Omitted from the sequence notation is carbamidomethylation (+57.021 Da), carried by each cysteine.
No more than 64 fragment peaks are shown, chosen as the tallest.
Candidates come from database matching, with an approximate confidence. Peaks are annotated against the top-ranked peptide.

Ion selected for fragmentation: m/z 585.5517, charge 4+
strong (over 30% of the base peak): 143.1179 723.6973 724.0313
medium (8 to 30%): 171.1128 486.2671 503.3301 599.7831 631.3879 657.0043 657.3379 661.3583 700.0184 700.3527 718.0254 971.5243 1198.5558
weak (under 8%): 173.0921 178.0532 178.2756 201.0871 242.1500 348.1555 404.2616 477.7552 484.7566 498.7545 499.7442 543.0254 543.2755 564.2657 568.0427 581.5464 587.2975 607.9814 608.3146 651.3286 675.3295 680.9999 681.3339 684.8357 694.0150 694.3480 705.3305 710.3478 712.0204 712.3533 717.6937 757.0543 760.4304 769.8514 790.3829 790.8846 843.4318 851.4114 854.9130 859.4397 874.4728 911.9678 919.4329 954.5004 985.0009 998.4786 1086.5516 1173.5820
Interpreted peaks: 404.2616 (y3), 503.3301 (y4), 631.3879 (y5), 760.4304 (y6), 874.4728 (y7), 971.5243 (y8), 486.2671 (y8++), 1086.5516 (y9), 1173.5820 (y10), 587.2975 (y10++), 607.9814 (y15+++), 985.0009 (y16++), 657.0043 (y16+++), 700.0184 (y17+++), 723.6973 (y18+++), 543.0254 (y18++++), 171.1128 (b2), 242.1500 (b3), 684.8357 (b12++), 790.3829 (b14++), 854.9130 (b15++), 954.5004 (y8-NH3), 477.7552 (y8-NH3++), 143.1179 (a2), 173.0921 (AE-CO internal), 201.0871 (AE internal), 348.1555 (AEF internal), 543.2755 (y18++++ iso1), 608.3146 (y15+++ iso1), 657.3379 (y16+++ iso1), 700.3527 (y17+++ iso1), 724.0313 (y18+++ iso1), 790.8846 (b14++ iso1)
Putative IDs:
- AVAEFLNRQHSDPNEQVTRK | 99%
PTMs: none; Calculated mass: 2338.1778 Da; Error: -0.0 ppm; Backbone bonds with an ion: 12 of 19; From protein: Transcription factor AP-2-alpha (TFAP2A, P05549); Protein's organism: Homo sapiens; Residues whose order the peaks leave open: A1-V2, L6-H10, T18-K20

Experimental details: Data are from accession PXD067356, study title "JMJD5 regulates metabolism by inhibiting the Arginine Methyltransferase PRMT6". The study covers Homo sapiens and Mus musculus. For digestion, trypsin was used. Instrument and fragmentation method: Orbitrap Fusion Lumos, HCD.